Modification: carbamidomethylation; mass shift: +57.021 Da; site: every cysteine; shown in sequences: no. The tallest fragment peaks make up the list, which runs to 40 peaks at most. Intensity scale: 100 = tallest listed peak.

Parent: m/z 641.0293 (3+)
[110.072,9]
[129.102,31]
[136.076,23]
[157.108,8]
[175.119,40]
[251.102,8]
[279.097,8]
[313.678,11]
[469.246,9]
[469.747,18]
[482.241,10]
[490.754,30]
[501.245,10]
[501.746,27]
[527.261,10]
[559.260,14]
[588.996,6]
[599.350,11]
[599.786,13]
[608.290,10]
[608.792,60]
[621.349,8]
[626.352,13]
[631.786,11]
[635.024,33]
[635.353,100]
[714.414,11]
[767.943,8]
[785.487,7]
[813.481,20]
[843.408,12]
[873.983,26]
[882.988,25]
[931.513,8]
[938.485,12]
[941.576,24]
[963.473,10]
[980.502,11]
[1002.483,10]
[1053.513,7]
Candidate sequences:
  RTEITIVKPQESAHRR: 0.90
Modifications: none
Molecular formula: C81H141N29O25
Calculated monoisotopic mass: 1920.0653 Da
Mass error: +0.4 ppm
Cleavages seen: 7 of 15
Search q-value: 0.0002
Protein: Septin-9 (SEPTIN9, Q9UHD8)
Location: 149-164
Order taken from the database: T2-E3, I4-I6, P9-E11, S12-R15
Assignments: 175.119 is y1; 626.352 is y5; 313.678 is y5^2; 980.502 is y8; 490.754 is y8^2; 767.943 is y13^2; 882.988 is y15^2; 588.996 is y15^3; 714.414 is b6; 813.481 is b7; 941.576 is b8; 873.983 is b15^2; 157.108 is y1-H2O; 963.473 is y8-NH3; 482.241 is y8-NH3^2; 785.487 is a7; 635.024 is parent-H2O^3; 635.353 is parent-NH3^3; 110.072 is H immonium

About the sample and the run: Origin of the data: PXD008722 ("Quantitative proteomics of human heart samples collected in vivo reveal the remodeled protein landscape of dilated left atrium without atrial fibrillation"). Organism(s): Homo sapiens. The sample: material: right atrium biopsy; clinical group: mitral valve regurgitation; fraction: 1. Protein digestion was performed with trypsin. The peptide ions were fragmented by HCD; the mass spectrometer was Q Exactive.